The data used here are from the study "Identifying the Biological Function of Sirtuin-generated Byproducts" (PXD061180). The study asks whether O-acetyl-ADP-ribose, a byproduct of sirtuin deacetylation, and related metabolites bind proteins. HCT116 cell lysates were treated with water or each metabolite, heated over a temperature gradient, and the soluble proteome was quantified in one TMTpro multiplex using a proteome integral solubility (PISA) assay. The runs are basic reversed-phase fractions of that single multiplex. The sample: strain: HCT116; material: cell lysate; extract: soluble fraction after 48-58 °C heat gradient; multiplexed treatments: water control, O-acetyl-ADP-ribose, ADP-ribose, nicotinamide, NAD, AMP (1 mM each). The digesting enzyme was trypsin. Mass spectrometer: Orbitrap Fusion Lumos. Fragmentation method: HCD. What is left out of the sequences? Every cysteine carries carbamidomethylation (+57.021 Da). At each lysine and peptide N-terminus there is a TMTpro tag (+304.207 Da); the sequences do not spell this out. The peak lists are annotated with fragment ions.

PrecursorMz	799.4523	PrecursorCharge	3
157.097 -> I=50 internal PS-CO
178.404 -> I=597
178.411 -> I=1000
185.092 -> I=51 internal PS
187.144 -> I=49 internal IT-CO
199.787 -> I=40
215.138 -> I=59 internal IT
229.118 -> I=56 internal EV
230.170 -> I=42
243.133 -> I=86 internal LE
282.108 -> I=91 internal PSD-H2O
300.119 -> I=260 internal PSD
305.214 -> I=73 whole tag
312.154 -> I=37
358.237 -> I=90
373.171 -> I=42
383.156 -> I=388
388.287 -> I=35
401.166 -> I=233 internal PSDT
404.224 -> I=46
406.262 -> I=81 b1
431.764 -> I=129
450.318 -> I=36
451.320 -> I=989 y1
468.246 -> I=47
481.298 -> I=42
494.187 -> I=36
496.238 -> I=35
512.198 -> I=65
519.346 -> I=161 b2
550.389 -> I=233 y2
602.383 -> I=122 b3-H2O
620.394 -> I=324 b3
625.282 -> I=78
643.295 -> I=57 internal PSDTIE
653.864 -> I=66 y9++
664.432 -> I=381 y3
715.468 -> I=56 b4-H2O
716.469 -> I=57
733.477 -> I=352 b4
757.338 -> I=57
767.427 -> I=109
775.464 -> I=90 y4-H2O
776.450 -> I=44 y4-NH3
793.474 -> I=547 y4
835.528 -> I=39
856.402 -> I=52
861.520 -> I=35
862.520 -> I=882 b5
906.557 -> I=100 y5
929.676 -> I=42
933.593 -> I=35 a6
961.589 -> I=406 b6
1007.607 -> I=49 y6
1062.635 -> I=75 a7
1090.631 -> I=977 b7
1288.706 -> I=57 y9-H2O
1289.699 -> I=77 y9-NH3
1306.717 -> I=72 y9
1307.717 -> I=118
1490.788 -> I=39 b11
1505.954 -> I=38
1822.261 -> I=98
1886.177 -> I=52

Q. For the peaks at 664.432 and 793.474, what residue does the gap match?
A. The spacing comes out at 129.042. That corresponds to glutamate (E), residue mass 129.043.

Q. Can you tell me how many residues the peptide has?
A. 16 residues in total.

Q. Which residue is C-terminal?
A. That is lysine (K).

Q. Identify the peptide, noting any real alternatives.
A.
* TITLEVEPSDTIENVK	99%